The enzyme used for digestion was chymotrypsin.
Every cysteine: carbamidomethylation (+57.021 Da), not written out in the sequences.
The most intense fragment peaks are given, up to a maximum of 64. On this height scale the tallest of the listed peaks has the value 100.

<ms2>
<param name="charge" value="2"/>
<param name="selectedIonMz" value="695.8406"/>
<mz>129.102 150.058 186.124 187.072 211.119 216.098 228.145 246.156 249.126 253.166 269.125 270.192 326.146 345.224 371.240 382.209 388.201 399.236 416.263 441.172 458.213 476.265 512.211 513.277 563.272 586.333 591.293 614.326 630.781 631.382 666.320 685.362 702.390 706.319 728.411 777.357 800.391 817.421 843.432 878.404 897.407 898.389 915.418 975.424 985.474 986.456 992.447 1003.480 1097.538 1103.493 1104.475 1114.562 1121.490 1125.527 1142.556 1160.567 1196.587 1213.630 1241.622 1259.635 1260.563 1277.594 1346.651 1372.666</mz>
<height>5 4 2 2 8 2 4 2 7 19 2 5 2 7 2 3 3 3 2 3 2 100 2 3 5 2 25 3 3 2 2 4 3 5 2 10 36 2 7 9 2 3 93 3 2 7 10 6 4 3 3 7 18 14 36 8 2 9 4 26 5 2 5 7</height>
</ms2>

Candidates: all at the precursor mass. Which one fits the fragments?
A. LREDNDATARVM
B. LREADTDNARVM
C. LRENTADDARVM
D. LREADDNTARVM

C, i.e. LRENTADDARVM.

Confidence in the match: 99%
Marked peaks:
476.27  y_4
915.42  b_8
1142.56  b_10
800.39  b_7
591.29  y_5
253.17  b_2-NH3
1121.49  y_10
1125.53  b_10-NH3
777.36  y_7
992.45  y_9
1213.63  a_11
878.40  y_8
249.13  y_2
986.46  b_9
1114.56  a_10
563.27  b_10-NH3^2
706.32  y_6
1260.56  y_11-NH3
270.19  b_2
1241.62  b_11
150.06  y_1
685.36  b_6
228.15  internal AR
388.20  y_3-NH3
630.78  y_11-NH3^2
382.21  b_3-NH3
898.39  b_8-NH3
975.42  y_9-NH3
513.28  b_4
614.33  b_5
399.24  b_3
1277.59  y_11
586.33  a_5
897.41  b_8-H2O
458.21  b_8^2
371.24  a_3
187.07  internal AD
216.10  internal NT